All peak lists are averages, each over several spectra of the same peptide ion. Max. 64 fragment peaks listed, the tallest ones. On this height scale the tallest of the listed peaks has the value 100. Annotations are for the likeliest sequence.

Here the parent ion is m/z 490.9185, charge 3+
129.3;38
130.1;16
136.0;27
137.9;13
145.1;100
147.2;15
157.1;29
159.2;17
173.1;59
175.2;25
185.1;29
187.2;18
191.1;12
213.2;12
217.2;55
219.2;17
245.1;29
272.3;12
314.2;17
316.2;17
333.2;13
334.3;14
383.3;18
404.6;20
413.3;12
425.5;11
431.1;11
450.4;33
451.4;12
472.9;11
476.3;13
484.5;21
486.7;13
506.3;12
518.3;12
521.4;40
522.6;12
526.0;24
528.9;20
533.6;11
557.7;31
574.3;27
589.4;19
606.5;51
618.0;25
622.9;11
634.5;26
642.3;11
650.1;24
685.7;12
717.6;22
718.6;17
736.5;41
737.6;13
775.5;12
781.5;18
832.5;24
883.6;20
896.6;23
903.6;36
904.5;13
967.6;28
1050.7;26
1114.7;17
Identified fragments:
145.1	a2
147.2	y1
173.1	b2
450.4	y3
451.4	y3 isotope
484.5	y8^2+
521.4	y4
522.6	y4 isotope
557.7	y9^2+
606.5	y10^2+
634.5	y5
650.1	y11^2+
685.7	y12^2+
781.5	y6
896.6	y7
967.6	y8
1114.7	y9
Peptide matches:
  TASPFADM[+15.9949]LAFRK	99%
Modified residues: oxidation on M8; Elemental formula: C66H103N17O19S; Intensity explained: 36%

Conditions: organism=Zea mays. Dissociation method: HCD. The fragment scans are low resolution (about ±0.5 m/z).